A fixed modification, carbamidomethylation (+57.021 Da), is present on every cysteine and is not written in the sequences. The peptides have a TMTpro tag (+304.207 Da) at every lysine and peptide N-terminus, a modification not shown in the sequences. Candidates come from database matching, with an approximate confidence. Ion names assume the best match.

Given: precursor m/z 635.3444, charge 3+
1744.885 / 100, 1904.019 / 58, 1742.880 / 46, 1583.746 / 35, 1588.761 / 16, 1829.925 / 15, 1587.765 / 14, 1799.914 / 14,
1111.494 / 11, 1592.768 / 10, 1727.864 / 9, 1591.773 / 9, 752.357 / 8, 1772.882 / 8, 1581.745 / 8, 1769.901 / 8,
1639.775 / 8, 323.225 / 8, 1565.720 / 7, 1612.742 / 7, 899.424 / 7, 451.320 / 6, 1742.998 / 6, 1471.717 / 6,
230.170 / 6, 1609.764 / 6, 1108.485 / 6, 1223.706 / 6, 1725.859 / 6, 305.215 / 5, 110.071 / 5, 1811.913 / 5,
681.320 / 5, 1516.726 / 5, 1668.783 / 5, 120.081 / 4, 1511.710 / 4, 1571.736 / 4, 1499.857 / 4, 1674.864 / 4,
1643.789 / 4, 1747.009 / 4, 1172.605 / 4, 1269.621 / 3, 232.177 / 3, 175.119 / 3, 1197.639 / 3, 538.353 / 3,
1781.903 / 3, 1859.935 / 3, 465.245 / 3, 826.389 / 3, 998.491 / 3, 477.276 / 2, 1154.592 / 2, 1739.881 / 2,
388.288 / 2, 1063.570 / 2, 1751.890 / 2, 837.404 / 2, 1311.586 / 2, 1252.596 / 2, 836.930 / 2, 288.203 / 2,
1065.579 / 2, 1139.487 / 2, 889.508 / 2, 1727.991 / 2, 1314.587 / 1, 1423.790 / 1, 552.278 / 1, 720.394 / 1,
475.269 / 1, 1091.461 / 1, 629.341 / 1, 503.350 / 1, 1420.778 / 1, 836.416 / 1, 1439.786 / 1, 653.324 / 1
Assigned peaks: y1 at 451.320 | y2 at 538.353 | y8 at 1223.706 | y10 at 1439.786 | y10²⁺ at 720.394 | b1 at 465.245 | b2 at 552.278 | b3 at 681.320 | b4 at 752.357 | b5 at 899.424 | b6 at 998.491 | b7 at 1154.592 | b8 at 1269.621 | y5-NH3 at 889.508 | b8-NH3 at 1252.596 | a3 at 653.324 | precursor-H2O³⁺ at 629.341 | precursor at 1904.019 | immonium F at 120.081 | intact tag at 305.215
Candidate peptides:
1. CSEAFVRDPSK (0.90)
PTMs: only the fixed ones; Matched intensity: 21%; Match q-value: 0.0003; Source protein: Carnitine O-palmitoyltransferase 2, mitochondrial (Cpt2, P18886); Taxon: Rattus norvegicus; Observed mass: 1903.011 Da; Order not shown by the fragments: none

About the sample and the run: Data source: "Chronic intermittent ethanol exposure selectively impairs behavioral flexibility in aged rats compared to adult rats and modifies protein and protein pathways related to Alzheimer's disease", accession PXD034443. Taxonomy: Rattus norvegicus. Conditions of this sample: material: hippocampus; time: aged (70 weeks old at start); tmt mix: ethanol gavage and water gavage rats; fraction: 2. For digestion, trypsin was used. Mass spectrometer used: Q Exactive HF.